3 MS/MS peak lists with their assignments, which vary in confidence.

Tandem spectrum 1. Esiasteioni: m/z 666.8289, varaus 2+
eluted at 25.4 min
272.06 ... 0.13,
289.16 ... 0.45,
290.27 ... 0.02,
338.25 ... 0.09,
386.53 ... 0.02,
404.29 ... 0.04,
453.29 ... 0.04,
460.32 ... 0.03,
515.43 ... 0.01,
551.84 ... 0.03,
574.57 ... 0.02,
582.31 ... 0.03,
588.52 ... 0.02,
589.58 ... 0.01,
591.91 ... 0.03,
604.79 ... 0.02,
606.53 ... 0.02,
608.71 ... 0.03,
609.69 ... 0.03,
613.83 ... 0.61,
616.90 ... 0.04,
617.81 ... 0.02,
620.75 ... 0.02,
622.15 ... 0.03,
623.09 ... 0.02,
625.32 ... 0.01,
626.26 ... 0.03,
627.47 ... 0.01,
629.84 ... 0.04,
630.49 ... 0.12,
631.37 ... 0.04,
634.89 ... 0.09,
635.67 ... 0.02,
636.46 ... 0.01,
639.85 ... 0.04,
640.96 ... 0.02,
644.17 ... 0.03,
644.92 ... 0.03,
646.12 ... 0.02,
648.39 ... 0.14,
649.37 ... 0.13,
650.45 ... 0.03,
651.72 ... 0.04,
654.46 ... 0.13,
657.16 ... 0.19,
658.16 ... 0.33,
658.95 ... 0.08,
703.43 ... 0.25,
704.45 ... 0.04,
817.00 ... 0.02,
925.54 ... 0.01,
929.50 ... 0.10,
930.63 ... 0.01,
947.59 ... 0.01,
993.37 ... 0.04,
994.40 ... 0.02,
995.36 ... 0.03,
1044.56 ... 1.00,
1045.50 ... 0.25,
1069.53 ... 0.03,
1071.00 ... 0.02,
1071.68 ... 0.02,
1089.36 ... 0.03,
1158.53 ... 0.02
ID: SRSEQDLLN(+0.98)NR
Match probability: 99%
Runners-up: none found
Calculated monoisotopic mass: 1331.6430 Da | Protein: Ankyrin repeat domain-containing protein 55 (ANKRD55, Q3KP44) | Order not shown by the fragments: S1-E4, Q5-D6
Matched peaks: 1044.56 (b9); 289.16 (y2); 658.16 (precursor-H2O(2+)); 1045.50 (b9 M+1); 703.43 (b6); 630.49 (y5); 929.50 (b8); 704.45 (b6 M+1); 631.37 (y5 M+1); 404.29 (y3); 460.32 (b4); 1158.53 (b10); 930.63 (b8 M+1)

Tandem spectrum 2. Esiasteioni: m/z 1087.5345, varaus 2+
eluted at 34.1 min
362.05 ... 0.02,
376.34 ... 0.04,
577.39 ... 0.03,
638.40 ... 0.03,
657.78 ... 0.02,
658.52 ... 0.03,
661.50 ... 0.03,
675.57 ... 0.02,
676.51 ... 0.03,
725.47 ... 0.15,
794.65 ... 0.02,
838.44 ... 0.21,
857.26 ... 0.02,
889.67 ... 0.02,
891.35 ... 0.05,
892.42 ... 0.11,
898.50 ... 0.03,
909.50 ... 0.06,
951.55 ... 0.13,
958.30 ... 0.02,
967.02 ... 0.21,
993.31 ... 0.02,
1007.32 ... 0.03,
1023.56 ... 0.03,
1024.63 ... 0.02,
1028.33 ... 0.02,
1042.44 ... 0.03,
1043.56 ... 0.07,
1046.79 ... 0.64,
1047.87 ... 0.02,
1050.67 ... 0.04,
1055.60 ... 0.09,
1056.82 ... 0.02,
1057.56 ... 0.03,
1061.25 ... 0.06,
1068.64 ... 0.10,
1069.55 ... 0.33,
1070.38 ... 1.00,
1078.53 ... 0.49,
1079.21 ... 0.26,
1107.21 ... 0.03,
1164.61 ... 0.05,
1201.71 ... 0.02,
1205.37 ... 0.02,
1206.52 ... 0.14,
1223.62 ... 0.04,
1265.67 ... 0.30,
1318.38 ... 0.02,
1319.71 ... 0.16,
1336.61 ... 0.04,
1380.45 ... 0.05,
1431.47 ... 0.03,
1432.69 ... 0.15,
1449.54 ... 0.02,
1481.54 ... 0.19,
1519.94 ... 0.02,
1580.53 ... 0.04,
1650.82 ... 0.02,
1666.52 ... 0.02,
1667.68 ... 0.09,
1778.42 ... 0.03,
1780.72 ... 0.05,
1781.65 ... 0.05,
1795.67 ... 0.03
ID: QIHQSVTDTNVILSM(+15.99)DNSR
Match probability: 99%
Runners-up: none found
Calculated monoisotopic mass: 2173.0433 Da | Protein: Keratin, type II cytoskeletal 2 epidermal (KRT2, P35908) | Order not shown by the fragments: S5-V6, L13-S14, M15-D16, N17-R19
Matched peaks: 1078.53 (precursor-H2O(2+)); 1265.67 (y11); 967.02 (y17(2+)); 838.44 (y7); 1481.54 (y13); 1319.71 (b12-NH3); 725.47 (y6 or b13(2+)); 1432.69 (b13-NH3); 1206.52 (b11-NH3); 951.55 (y8); 892.42 (b8-NH3); 1667.68 (y15); 909.50 (b8); 1164.61 (y10); 1336.61 (b12); 1050.67 (y9); 1223.62 (b11); 376.34 (y3); 1023.56 (y18(2+)); 676.51 (b6-NH3); 577.39 (b5-NH3); 638.40 (y5); 898.50 (y16(2+)); 1519.94 (b14-NH3); 794.65 (b7); 1650.82 (y15-NH3)

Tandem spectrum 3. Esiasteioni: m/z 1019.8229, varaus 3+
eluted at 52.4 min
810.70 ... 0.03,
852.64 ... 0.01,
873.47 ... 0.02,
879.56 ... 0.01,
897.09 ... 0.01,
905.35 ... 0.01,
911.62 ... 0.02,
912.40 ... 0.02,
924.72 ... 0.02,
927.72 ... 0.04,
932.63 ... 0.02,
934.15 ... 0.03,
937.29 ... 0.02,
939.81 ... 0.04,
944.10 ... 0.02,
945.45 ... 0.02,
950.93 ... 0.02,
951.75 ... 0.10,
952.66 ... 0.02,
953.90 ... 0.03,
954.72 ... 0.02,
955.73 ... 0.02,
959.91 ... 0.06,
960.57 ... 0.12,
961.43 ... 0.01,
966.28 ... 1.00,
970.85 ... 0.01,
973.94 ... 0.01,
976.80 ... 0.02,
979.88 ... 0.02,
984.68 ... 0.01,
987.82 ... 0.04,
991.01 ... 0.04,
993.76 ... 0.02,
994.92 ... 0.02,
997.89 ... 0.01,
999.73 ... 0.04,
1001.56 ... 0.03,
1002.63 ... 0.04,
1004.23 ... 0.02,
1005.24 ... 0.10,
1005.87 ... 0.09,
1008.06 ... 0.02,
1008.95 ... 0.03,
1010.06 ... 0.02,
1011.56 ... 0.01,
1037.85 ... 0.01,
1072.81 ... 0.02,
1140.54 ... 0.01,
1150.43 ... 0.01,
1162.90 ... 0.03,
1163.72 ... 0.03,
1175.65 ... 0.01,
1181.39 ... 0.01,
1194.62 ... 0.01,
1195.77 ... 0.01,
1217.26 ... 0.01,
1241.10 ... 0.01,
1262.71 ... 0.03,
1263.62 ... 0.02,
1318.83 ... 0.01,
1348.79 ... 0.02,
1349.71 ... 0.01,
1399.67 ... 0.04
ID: no peptide assigned

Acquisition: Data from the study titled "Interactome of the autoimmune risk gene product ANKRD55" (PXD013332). This one is from Homo sapiens. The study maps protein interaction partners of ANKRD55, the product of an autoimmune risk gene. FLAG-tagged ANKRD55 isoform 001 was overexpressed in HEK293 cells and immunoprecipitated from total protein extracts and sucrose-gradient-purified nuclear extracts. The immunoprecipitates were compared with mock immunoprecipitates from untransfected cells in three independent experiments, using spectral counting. Enzyme: trypsin. Note that fragmentation was by CID. Fragment masses are of low resolution, good to about 0.5 m/z.